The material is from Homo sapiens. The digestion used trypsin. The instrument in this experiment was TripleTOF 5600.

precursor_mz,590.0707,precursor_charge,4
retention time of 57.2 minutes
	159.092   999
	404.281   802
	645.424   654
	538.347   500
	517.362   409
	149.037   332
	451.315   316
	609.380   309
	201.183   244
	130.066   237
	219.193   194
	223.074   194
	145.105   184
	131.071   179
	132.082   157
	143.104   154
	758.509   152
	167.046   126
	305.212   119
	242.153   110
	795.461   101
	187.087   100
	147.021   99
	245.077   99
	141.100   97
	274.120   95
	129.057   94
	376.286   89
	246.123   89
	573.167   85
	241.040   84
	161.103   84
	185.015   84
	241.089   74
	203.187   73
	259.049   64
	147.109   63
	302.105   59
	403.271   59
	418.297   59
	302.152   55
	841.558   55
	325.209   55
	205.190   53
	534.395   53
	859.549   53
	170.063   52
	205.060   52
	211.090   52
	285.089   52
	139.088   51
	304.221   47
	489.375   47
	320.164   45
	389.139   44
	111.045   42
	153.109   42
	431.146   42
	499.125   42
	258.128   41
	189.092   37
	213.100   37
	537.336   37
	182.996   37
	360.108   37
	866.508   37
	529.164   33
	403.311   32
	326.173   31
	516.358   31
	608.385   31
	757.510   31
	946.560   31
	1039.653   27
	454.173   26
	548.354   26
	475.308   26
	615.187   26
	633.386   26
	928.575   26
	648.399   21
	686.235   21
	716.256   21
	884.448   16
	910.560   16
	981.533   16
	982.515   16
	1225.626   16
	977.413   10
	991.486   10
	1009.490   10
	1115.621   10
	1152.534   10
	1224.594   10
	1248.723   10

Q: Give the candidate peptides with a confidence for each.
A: [iTRAQ8plex]-VLQLTSWDEDAWASK[iTRAQ8plex]
Confidence: 0.99

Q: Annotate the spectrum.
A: 159.092 is imm W, 404.281 is b1, 645.424 is b3, 538.347 is y2, 517.362 is b2, 451.315 is y1, 609.380 is y3, 758.509 is b4, 305.212 is whole tag, 795.461 is y4, 245.077 is int. DE, 376.286 is a1, 841.558 is b5-H2O, 859.549 is b5, 489.375 is a2, 866.508 is y5, 928.575 is b6-H2O, 981.533 is y6, 1115.621 is b7-NH3

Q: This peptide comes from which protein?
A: Vinculin (VCL, P18206), residues 247 to 261.

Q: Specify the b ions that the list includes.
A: b1, b2, b3, b4 and b5.

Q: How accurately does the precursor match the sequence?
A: Calculation gives m/z 590.0704, hence an error of +0.5 ppm.